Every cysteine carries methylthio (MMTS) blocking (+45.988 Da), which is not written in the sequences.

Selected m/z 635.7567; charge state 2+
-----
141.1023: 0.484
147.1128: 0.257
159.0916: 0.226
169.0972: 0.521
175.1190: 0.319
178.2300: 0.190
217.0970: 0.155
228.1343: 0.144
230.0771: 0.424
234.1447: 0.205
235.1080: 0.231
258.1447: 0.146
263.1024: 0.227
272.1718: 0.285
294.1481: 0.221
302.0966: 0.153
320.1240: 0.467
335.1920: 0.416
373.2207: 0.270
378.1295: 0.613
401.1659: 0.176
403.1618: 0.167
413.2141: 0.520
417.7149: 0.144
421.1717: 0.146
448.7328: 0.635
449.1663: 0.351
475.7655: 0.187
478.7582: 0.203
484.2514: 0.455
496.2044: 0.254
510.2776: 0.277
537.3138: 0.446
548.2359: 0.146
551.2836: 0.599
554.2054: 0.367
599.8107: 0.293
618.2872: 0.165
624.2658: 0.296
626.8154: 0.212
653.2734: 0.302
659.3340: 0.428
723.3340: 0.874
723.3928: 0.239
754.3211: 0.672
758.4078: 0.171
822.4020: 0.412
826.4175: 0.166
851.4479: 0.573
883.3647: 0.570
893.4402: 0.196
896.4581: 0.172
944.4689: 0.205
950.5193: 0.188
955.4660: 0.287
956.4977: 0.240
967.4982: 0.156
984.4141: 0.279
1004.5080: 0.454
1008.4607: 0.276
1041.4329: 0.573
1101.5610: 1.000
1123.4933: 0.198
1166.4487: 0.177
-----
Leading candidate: NDGTETVCTER
Confidence: 99%
Modified residues: only the fixed ones
Elemental formula: C47H79N15O22S2
Theoretical neutral mass: 1269.4966 Da
Explained intensity: 17%
Cleavages seen: 7 of 10
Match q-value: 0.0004
From protein: General transcription factor 3C polypeptide 5 (Gtf3c5, Q8R2T8)
Taxon: Mus musculus
Peaks accounted for:
- y6, 754.3211
- y9, 1041.4329
- y7, 883.3647
- b2, 230.0771
- y4, 554.2054
- y1, 175.1190
- y5, 653.2734
- y8, 984.4141
Likely also present: FDDAVVQSDM[+15.9949]K, 2+, precursor 635.78. Ions: y1 147.1128, b2 263.1024, y2 294.1481, b3 378.1295, b4 449.1663, y4 496.2044, b5 548.2359, y5 624.2658, y6 723.3340, y7 822.4020, y8 893.4402, y9 1008.4607, y10 1123.4933

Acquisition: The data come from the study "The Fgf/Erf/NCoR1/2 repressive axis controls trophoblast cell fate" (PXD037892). In terms of species, the sample is from Mus musculus. Conditions of this sample: strain: TSGFP trophoblast stem cell line; material: trophoblast stem cells; genotype: Tbl1x-3xFlag overexpression; treatment: PD0325901; dose: 3 µM; extract: anti-FLAG co-immunoprecipitation of nuclear extract, on-bead digest; method: Orbitrap Fusion Lumos. Peptides were generated by digestion with trypsin. Fragmentation by HCD.